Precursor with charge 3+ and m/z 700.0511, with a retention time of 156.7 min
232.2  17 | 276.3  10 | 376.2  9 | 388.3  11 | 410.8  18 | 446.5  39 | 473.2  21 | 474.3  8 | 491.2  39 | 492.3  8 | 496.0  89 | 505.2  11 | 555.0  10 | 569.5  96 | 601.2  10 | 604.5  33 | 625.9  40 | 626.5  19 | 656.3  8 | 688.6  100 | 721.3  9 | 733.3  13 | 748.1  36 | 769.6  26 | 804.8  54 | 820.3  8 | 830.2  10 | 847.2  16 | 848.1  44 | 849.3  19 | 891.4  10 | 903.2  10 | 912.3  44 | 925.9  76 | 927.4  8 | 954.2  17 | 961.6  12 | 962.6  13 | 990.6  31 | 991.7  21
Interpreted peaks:
y2 276.3
y4-18 473.2
y4-18 isotope 474.3
y4 491.2
y4 isotope 492.3
b7^2+ 496.0
y9^2+ 555.0
b8^2+ 569.5
y10^2+ or y5 604.5
b9^2+ 625.9
b4 721.3
y6 733.3
b11^2+ 748.1
b12^2+ 804.8
b5 820.3
y7 848.1
y7 isotope 849.3
b6 or y15^2+ 891.4
b14-18^2+ 903.2
b14^2+ 912.3
y8 961.6
b15^2+ or a7 962.6
b7 990.6
b7 isotope 991.7
Potential peptides:
#1 (tmt)-SYLQVAVFLDEINTTR (confident, 99%)
Mods: a TMT 6/10/11-plex tag on the N-terminus
Error: +0.3 ppm
Explained intensity: 63%
Bonds covered: 9 of 15
Protein match: E3 ubiquitin-protein ligase (PAPYR_5673, A0ABQ8UGX6)
Neutral mass: 2097.131 Da

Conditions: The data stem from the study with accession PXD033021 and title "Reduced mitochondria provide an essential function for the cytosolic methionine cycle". Taxon: Paratrimastix pyriformis. The study maps the subcellular proteome of the free-living anaerobic flagellate Paratrimastix pyriformis, which has reduced mitochondria, using LOPIT. Differential centrifugation fractions were TMT-labelled, pooled into one multiplex and split into high-pH reversed-phase fractions, to assign proteins to organelles including those of one-carbon folate metabolism. Sample conditions: material: cells; tmt channels: differential centrifugation subcellular fractions (LOPIT). Cleavage enzyme: trypsin. Instrument and fragmentation method: Orbitrap Fusion, CID. The fragment scans are low resolution (about ±0.5 m/z).